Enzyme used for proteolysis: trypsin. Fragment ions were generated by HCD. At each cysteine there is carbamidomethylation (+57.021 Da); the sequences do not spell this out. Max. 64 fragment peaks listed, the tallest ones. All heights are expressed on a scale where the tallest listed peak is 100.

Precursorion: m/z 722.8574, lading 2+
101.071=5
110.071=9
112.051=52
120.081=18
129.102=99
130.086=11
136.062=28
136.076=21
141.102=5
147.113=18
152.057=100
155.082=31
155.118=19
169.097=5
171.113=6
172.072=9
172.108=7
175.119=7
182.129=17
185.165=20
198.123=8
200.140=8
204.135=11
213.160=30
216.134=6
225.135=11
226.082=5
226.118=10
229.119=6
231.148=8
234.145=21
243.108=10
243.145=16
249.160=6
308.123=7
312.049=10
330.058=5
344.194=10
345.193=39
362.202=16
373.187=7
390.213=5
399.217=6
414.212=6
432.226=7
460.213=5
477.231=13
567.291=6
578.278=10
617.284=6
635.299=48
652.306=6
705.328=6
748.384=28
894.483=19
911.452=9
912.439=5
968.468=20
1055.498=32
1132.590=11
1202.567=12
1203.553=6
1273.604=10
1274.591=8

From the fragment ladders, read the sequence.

The precursor ion at m/z 722.8574 carries charge 2+, so its neutral mass is 1443.700 Da.

Stepping through the y ions from the C-terminus, beginning from water plus a proton (19.018):
y1 147.113: +128.095 = K
y2 234.145: +87.032 = S
y3 362.202: +128.057 = Q
y4 477.231: +115.029 = D
y5 578.278: +101.047 = T
y6 635.299: +57.021 = G
y7 748.384: +113.085 = L/I
y8 911.452: +163.068 = Y
y10 1055.498: +144.046 = a gap that may be G + S (this step gives no order)
y11 1202.567: +147.069 = F
y12 1273.604: +71.037 = A
Mass difference, last y ion to MH+: 171.10 = K with the terminal +43.01

b series | from N-terminus | start H+ (1.007):
b1 172.108: +171.101 = K with the terminal +43.01
b2 243.145: +71.037 = A
b3 390.213: +147.068 = F

That gives [Carbamyl]-KAF[gap 144.046]YLGTDQSK; these steps do not settle the rest. Each L may be isoleucine.

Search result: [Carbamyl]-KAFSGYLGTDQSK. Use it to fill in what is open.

SG weighs 144.053, for the gap of 144.046.
The peptide's calculated mass is 1443.699 Da.

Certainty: 0.99
Explained peaks: imm. Q at 101.071, imm. F at 120.081, y1-H2O at 129.102, y1-NH3 at 130.086, imm. Y at 136.076, y1 at 147.113, b1 at 172.108, y2-H2O at 216.134, b2-H2O at 225.135, b2-NH3 at 226.118, y2 at 234.145, b2 at 243.145, internal-SGY at 308.123, y3-H2O at 344.194, y3 at 362.202, b3-NH3 at 373.187, b3 at 390.213, y4 at 477.231, y5 at 578.278, y6-H2O at 617.284, y6 at 635.299, y7 at 748.384, y8 at 911.452, y10 at 1055.498, y11 at 1202.567, y12 at 1273.604